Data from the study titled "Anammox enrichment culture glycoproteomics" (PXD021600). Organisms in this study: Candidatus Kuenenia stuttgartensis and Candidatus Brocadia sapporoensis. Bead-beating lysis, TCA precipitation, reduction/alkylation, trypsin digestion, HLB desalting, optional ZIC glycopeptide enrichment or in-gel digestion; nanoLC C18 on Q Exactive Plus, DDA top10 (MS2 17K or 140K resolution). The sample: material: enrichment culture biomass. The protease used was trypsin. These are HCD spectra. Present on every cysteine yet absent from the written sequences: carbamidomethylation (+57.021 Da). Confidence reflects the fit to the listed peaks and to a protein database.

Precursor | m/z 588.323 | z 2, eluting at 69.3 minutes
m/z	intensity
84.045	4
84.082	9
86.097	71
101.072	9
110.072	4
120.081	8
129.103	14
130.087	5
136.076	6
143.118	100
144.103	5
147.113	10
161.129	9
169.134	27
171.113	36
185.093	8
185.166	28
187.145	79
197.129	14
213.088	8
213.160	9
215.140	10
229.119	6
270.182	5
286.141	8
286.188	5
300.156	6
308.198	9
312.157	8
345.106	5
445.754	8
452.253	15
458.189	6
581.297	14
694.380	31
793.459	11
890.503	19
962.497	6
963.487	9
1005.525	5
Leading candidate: IVGIEMLDASK - 0.90
Modified residues: none | Calculated monoisotopic mass: 1174.6268 Da | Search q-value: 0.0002 | Protein: DUF2283 domain-containing protein (KsCSTR_10030, Q1PYU9) | Organism: Kuenenia stuttgartiensis | Precursor neutral mass: 1174.631 Da | Order not shown by the fragments: I1-V2, I4-S10
Ions assigned:
84.045	4	E-H2O immonium
84.082	9	K-NH3 immonium
86.097	71	L/I immonium
101.072	9	?
110.072	4	?
120.081	8	?
129.103	14	y1-H2O
130.087	5	y1-NH3
136.076	6	?
143.118	100	?
144.103	5	?
147.113	10	y1
161.129	9	?
169.134	27	?
171.113	36	?
185.093	8	?
185.166	28	a2
187.145	79	?
197.129	14	?
213.088	8	?
213.160	9	b2
215.140	10	?
229.119	6	?
270.182	5	b3
286.141	8	?
286.188	5	?
300.156	6	int. GIE
308.198	9	?
312.157	8	?
345.106	5	?
445.754	8	?
452.253	15	?
458.189	6	?
581.297	14	?
694.380	31	?
793.459	11	?
890.503	19	?
962.497	6	?
963.487	9	y9
1005.525	5	?